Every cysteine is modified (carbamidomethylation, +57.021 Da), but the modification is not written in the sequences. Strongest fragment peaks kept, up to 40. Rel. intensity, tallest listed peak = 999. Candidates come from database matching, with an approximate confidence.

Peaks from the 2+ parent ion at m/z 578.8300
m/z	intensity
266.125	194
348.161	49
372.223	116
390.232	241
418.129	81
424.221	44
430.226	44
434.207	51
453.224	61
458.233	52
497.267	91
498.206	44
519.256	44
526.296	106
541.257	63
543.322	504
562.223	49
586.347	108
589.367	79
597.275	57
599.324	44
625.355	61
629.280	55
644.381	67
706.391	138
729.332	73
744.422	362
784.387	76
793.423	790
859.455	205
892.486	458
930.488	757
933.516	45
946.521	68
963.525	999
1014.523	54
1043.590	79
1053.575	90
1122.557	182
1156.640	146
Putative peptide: LLADTGPVKDK - confident, 99%
Modifications: none
Monoisotopic mass: 1155.6499 Da
Precursor mass error: -3.9 ppm
Intensity explained: 30%
Backbone bonds with an ion: 6 of 10
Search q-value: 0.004
Species: Mus musculus
Precursor neutral mass: 1155.645 Da
Residues whose order the peaks leave open: T5-G6, P7-V8, K9-K11
Interpreted peaks: y3 390.232 | y5 586.347 | y7 744.422 | y8 859.455 | y8^2 430.226 | y9 930.488 | y10 1043.590 | y3-H2O 372.223 | y6-H2O 625.355 | b10-NH3^2 497.267

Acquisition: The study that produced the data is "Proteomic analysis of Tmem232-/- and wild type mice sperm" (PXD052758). The sample under study is from Mus musculus. Enzyme used for proteolysis: trypsin. What were the spectra measured on? timsTOF Pro. Charge deconvolution was applied to those fragments whose charge was readable.